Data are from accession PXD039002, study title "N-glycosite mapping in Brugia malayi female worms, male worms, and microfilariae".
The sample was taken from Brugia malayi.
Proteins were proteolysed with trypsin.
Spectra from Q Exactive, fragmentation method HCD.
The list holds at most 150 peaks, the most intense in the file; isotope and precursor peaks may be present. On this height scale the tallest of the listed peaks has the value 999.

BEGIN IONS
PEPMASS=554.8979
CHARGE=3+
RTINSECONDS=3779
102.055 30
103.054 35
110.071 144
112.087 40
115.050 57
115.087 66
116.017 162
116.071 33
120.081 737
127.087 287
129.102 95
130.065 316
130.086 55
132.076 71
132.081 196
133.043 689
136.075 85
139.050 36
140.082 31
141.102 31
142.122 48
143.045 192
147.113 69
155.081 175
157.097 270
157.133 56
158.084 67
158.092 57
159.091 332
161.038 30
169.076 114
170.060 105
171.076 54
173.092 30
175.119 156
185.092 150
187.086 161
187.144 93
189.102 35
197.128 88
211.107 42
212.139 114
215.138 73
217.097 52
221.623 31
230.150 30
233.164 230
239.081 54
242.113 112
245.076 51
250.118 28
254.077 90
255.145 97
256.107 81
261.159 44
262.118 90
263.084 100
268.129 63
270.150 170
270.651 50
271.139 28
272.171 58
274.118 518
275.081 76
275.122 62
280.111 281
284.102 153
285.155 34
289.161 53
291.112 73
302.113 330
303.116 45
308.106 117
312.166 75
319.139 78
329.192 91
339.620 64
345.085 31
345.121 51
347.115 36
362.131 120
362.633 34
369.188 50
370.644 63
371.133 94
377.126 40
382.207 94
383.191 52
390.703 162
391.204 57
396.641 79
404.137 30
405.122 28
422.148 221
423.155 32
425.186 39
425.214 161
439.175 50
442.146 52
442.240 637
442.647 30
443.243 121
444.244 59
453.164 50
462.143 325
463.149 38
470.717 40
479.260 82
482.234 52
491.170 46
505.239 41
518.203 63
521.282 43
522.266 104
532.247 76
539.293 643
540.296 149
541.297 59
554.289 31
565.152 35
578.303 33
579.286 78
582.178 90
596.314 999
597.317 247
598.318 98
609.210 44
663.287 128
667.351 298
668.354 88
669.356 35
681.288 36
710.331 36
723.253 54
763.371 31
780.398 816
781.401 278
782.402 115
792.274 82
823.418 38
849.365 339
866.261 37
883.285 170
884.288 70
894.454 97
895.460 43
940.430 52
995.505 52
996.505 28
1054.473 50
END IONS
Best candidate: DWC[+57.0215]FNC[+57.0215]P[+15.9949]AGPP[+15.9949]GPR - fairly confident, 90%
Modified residues: carbamidomethylation on C3, carbamidomethylation on C6, oxidation on P7 and oxidation on P11 | Matched intensity: 66% | Protein match: Bm11071 (bma-col-181, A0A0K0IQI8) | Location: 140-153 | Taxon: Brugia malayi | Observed mass: 1661.672 Da | Order not shown by the fragments: D1-W2
Marked peaks: imm(R-NH3) 112.087; imm(F) 120.081; int. GP-CO 127.087; imm(C(cam)) 133.043; int. GP 155.081; int. P[+15.9949]A-CO 157.097; y(1)-NH3 158.092; imm(W) 159.091; int. P[+15.9949]G 171.076; y(1) 175.119; int. P[+15.9949]A 185.092; int. PP[+15.9949] 211.107; y(4)++ 221.623; int. P[+15.9949]AG 242.113; y(2)-NH3 255.145; int. FN 262.118; int. GPP[+15.9949] 268.129; y(5)++ 270.150; y(5)++ M+1 270.651; y(2) 272.171; a(2) 274.118; int. NC[+57.0215] 275.081; a(2) M+1 275.122; int. C[+57.0215]F-CO 280.111; b(2)-H2O 284.102; b(2) 302.113; b(2) M+1 303.116; int. C[+57.0215]F 308.106; y(3)-NH3 312.166; y(3) 329.192; int. C[+57.0215]P[+15.9949]A 345.121; int. WC[+57.0215] 347.115; y(8)++ 390.703; y(8)++ M+1 391.204; int. C[+57.0215]FN 422.148; int. C[+57.0215]FN M+1 423.155; y(4)-NH3 425.214; y(4) 442.240; y(4) M+1 443.243; y(4) M+2 444.244; b(3) 462.143; b(3) M+1 463.149; y(9)++ 470.717; y(5)-NH3 522.266; y(5) 539.293; y(5) M+1 540.296; y(5) M+2 541.297; y(6)-NH3 579.286; int. C[+57.0215]FNC[+57.0215] 582.178; y(6) 596.314; y(6) M+1 597.317; y(6) M+2 598.318; b(4) 609.210; y(7) 667.351; y(7) M+1 668.354; y(7) M+2 669.356; y(12)++ 681.288; b(5) 723.253; y(8)-NH3 763.371; y(8) 780.398; y(8) M+1 781.401; y(8) M+2 782.402; b(6)-NH3 866.261; b(6) 883.285; b(6) M+1 884.288; y(9) 940.430; y(10) 1054.473